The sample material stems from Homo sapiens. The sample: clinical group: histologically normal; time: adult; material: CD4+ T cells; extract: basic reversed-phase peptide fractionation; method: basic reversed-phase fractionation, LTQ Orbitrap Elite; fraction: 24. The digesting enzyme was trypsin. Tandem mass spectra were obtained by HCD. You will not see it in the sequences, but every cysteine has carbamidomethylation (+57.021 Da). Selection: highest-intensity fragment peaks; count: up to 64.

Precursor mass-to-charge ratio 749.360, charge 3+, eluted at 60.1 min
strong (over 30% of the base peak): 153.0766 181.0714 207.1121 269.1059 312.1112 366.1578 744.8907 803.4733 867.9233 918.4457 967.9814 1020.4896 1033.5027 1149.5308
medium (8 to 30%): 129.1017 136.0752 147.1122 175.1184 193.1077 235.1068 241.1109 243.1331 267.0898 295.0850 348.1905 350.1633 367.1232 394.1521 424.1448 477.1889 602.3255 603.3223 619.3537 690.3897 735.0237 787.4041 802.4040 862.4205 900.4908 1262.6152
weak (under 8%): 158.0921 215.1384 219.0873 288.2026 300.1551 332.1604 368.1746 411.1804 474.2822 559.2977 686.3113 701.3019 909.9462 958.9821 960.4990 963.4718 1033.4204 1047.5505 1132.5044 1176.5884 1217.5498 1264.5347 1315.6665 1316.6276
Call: [+43.0058]-HMVTMDGVREEDLAPFSLR (near certain)
Elemental formula: C95H152N28O31S2; Explained intensity: 62%; Backbone bonds with an ion: 13 of 18; Source protein: E3 ubiquitin-protein ligase RNF213 (RNF213, Q63HN8)
Peak annotations:
a1: 153.0766
y1-NH3: 158.0921
y1: 175.1184
b1: 181.0714
int. FS-CO: 207.1121
int. FS: 235.1068
y2: 288.2026
int. DLA: 300.1551
b2: 312.1112
int. MVT: 332.1604
int. FSL: 348.1905
b3: 411.1804
y5-NH3: 602.3255
y5: 619.3537
y6: 690.3897
y13++: 744.8907
y14++: 802.4040
y7: 803.4733
y15++: 867.9233
y8-H2O: 900.4908
y16++: 918.4457
y17-H2O++: 958.9821
y17++: 967.9814
y18++: 1033.5027
y9: 1047.5505
y10: 1176.5884
y11-NH3: 1315.6665